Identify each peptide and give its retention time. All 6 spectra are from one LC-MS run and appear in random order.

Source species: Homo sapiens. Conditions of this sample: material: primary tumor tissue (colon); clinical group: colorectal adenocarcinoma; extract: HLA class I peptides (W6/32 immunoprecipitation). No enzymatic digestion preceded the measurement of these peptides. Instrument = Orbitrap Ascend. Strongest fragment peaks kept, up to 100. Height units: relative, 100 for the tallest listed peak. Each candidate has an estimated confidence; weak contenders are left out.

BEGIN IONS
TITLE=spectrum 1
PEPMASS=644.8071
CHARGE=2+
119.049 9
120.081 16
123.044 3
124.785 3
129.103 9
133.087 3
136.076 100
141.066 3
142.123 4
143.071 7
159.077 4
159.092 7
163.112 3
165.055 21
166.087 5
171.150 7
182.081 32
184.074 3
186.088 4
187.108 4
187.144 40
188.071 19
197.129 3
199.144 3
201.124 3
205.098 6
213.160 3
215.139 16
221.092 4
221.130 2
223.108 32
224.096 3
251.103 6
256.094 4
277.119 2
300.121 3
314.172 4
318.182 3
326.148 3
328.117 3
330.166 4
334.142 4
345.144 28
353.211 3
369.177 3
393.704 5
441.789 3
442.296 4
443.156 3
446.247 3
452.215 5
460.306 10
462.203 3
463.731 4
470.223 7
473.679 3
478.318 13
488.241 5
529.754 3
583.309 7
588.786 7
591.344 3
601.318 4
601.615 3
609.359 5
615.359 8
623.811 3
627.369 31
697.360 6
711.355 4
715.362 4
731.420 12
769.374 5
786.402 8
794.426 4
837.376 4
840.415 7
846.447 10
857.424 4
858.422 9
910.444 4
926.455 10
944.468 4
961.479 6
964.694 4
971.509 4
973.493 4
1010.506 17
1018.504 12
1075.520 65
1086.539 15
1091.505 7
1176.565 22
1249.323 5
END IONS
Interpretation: TLDSALNAASYY
Estimated confidence: 0.99
Identified fragments:
m/z 182.081: y1
m/z 345.144: y2
m/z 215.139: b2
m/z 330.166: b3
m/z 601.318: b6
m/z 715.362: b7
m/z 786.402: b8
m/z 944.468: b10
m/z 197.129: b2-H2O
m/z 470.223: b5-H2O
m/z 583.309: b6-H2O
m/z 769.374: b8-NH3
m/z 840.415: b9-NH3
m/z 926.455: b10-H2O
m/z 187.144: a2
m/z 136.076: Imm-Y
Eluted at 89.5 min

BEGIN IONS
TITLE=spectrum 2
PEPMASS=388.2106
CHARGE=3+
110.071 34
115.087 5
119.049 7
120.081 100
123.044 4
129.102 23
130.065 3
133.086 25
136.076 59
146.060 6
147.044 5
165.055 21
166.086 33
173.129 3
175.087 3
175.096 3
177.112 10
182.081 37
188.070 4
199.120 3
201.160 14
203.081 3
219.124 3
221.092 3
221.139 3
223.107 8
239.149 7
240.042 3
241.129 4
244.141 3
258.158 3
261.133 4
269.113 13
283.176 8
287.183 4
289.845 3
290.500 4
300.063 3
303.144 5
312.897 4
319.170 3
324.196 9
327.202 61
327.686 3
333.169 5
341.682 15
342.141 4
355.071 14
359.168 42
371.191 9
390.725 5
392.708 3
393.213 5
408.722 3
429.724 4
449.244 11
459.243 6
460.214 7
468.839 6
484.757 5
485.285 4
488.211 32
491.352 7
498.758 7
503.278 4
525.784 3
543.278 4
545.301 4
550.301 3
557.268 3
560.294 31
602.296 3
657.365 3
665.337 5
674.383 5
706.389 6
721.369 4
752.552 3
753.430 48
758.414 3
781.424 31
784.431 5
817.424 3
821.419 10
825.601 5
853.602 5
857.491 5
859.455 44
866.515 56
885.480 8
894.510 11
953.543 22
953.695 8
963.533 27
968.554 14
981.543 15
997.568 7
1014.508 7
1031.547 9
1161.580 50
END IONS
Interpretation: TRMRHVISY
Estimated confidence: 0.99
Identified fragments:
m/z 182.081: y1
m/z 269.113: y2
m/z 258.158: b2
m/z 545.301: b4
m/z 341.682: b5++
m/z 781.424: b6
m/z 894.510: b7
m/z 981.543: b8
m/z 241.129: b2-NH3
m/z 665.337: b5-NH3
m/z 333.169: b5-NH3++
m/z 963.533: b8-H2O
m/z 753.430: a6
m/z 866.515: a7
m/z 953.543: a8
m/z 110.071: Imm-H
m/z 136.076: Imm-Y
Probably mixed in: RSDELTRHF [z=3] - y1 166.086, b2 244.141, y2 303.144, b3 359.168, y3 459.243, b4 488.211, y4 560.294
Eluted at 34.3 min

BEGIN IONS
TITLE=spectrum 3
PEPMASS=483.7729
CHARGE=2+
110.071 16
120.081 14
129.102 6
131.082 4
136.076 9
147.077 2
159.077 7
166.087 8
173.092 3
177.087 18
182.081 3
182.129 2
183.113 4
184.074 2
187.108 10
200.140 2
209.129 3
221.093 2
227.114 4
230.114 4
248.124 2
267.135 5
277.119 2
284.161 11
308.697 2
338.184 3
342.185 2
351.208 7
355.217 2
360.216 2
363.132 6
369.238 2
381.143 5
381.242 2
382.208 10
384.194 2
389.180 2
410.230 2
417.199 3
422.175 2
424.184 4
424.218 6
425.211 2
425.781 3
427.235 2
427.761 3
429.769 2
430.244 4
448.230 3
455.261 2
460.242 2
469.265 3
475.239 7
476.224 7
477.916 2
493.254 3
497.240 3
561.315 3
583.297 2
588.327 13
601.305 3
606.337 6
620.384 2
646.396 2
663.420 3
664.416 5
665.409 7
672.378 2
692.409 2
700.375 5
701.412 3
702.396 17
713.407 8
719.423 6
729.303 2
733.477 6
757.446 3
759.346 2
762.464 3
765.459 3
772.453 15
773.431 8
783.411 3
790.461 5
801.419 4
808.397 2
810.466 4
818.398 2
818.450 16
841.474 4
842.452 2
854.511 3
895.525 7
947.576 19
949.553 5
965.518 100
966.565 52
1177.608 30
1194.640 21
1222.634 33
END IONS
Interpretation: QVQHILASA
Estimated confidence: 0.95
Identified fragments:
m/z 177.087: y2
m/z 248.124: y3
m/z 493.254: b4
m/z 606.337: b5
m/z 719.423: b6
m/z 360.216: b6++
m/z 790.461: b7
m/z 159.077: y2-H2O
m/z 230.114: y3-H2O
m/z 338.184: b3-H2O
m/z 475.239: b4-H2O
m/z 476.224: b4-NH3
m/z 588.327: b5-H2O
m/z 701.412: b6-H2O
m/z 702.396: b6-NH3
m/z 351.208: b6-H2O++
m/z 772.453: b7-H2O
m/z 773.431: b7-NH3
m/z 430.244: b8-H2O++
m/z 200.140: a2
m/z 762.464: a7
m/z 110.071: Imm-H
Eluted at 42.6 min

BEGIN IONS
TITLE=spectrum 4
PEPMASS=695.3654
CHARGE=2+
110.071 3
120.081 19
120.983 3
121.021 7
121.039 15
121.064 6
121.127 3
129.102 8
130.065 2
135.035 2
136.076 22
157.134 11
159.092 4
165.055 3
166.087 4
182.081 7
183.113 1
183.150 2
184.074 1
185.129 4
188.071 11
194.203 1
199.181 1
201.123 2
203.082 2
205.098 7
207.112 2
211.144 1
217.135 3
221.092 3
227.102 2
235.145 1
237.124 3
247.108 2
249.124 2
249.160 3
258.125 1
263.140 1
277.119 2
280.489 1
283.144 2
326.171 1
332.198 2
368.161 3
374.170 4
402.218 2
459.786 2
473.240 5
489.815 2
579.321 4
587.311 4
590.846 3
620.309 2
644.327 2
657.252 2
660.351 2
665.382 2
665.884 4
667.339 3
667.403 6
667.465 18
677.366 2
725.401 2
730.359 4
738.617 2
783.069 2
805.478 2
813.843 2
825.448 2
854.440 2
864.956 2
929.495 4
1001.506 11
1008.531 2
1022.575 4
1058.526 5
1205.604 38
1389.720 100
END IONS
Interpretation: AIFEAKKSFYW
Estimated confidence: 0.99
Identified fragments:
m/z 205.098: y1
m/z 368.161: y2
m/z 730.359: y5
m/z 929.495: y7
m/z 1058.526: y8
m/z 1205.604: y9
m/z 185.129: b2
m/z 332.198: b3
m/z 1022.575: b9
m/z 157.134: a2
m/z 1389.720: precursor
m/z 120.081: Imm-F
m/z 136.076: Imm-Y
m/z 159.092: Imm-W
Eluted at 88.5 min

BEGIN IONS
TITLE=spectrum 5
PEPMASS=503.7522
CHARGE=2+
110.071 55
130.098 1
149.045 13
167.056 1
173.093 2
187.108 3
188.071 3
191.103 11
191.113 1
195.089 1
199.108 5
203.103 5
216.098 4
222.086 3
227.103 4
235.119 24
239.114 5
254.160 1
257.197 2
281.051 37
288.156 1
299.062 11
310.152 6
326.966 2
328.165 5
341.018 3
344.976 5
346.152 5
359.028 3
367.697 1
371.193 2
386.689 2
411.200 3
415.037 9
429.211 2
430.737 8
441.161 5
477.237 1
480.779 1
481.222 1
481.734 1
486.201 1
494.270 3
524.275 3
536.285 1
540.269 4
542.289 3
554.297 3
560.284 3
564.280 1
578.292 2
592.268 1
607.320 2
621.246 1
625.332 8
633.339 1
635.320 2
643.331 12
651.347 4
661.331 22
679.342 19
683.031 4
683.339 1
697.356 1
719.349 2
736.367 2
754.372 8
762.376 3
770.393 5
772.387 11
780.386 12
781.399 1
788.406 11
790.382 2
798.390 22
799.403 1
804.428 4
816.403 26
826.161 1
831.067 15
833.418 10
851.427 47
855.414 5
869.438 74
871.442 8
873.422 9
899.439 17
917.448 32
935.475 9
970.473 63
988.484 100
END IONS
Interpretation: HPETLTHTA
Estimated confidence: 0.99
Identified fragments:
m/z 191.103: y2
m/z 328.165: y3
m/z 429.211: y4
m/z 542.289: y5
m/z 772.387: y7
m/z 869.438: y8
m/z 235.119: b2
m/z 578.292: b5
m/z 679.342: b6
m/z 816.403: b7
m/z 917.448: b8
m/z 173.093: y2-H2O
m/z 310.152: y3-H2O
m/z 411.200: y4-H2O
m/z 524.275: y5-H2O
m/z 625.332: y6-H2O
m/z 754.372: y7-H2O
m/z 851.427: y8-H2O
m/z 346.152: b3-H2O
m/z 560.284: b5-H2O
m/z 661.331: b6-H2O
m/z 798.390: b7-H2O
m/z 899.439: b8-H2O
m/z 651.347: a6
m/z 788.406: a7
m/z 199.108: int PE-CO
m/z 227.103: int PE
m/z 239.114: int TH
m/z 110.071: Imm-H
Eluted at 16.2 min

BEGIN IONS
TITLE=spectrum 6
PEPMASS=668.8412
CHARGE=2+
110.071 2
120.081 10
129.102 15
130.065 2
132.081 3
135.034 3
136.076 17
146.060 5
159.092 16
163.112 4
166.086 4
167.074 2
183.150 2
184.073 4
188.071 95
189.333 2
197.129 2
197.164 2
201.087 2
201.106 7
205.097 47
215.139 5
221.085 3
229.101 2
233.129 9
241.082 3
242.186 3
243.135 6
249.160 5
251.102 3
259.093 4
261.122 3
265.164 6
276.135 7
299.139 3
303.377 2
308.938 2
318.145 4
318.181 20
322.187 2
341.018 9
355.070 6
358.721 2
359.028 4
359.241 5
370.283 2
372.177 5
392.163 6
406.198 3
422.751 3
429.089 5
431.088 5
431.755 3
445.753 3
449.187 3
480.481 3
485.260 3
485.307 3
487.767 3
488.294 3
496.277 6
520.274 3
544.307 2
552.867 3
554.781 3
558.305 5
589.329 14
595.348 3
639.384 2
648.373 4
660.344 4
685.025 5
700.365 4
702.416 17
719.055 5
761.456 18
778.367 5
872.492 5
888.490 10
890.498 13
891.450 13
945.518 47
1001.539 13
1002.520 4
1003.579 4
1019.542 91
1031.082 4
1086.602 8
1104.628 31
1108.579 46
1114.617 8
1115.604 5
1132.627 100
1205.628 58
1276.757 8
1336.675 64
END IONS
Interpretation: MPYGWLTEIRA
Estimated confidence: 0.99
Identified fragments:
m/z 359.241: y3
m/z 589.329: y5
m/z 702.416: y6
m/z 888.490: y7
m/z 945.518: y8
m/z 1108.579: y9
m/z 1205.628: y10
m/z 229.101: b2
m/z 392.163: b3
m/z 449.187: b4
m/z 201.106: a2
m/z 1336.675: precursor
m/z 318.145: int PYG
m/z 136.076: Imm-Y
m/z 159.092: Imm-W
Probably mixed in: KIKDYLEELW [z=2] - y1 205.097, b2 242.186, y2 318.181, b3 370.283, b4 485.307, b5 648.373, b6 761.456, b7 890.498, b8 1019.542, b9 1132.627
Eluted at 108.2 min